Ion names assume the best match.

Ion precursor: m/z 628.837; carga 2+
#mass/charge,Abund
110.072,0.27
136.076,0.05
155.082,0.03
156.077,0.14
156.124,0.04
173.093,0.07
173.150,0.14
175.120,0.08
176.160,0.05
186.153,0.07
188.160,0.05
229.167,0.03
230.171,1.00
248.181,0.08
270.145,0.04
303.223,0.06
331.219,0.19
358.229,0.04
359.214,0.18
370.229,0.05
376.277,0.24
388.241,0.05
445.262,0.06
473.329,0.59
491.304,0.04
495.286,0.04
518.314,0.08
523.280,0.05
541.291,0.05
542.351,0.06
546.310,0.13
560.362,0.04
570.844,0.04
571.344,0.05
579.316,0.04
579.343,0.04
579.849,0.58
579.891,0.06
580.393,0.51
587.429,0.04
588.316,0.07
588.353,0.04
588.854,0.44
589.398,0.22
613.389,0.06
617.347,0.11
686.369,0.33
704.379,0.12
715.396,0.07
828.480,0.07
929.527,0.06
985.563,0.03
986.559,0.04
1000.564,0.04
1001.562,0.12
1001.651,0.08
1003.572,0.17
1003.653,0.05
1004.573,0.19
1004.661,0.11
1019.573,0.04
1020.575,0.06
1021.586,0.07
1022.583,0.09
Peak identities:
| m/z | ion |
|---|---|
| 376.277 | y1 +K(tmt) |
| 473.329 | y2 +P |
| 331.219 | b1 +(tmt)-T |
| 388.241 | b2 +G |
| 445.262 | b3 +G |
| 546.310 | b4 +T |
| 617.347 | b5 +A |
| 542.351 | y3-H3PO4 |
| 613.389 | y4-H3PO4 |
| 828.480 | y7-H3PO4 |
| 370.229 | b2-H2O |
| 686.369 | b6-H3PO4 |
| 303.223 | a1 |
| 518.314 | a4 |
| 579.849 | parent-H3PO4²⁺ |
| 230.171 | intact tag |
Match: (tmt)-TGGTAS(ph)PK(tmt)
Probability correct: 99%
Competing matches: none in contention
Calculated mass: 1255.6579 Da | Backbone bonds with an ion: 7 of 7 | From protein: Protein bassoon (Bsn, O88737) | Measured neutral mass: 1255.659 Da

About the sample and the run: Biological source: Mus musculus. Conditions of this sample: strain: C57BL/6J; material: pancreatic islets.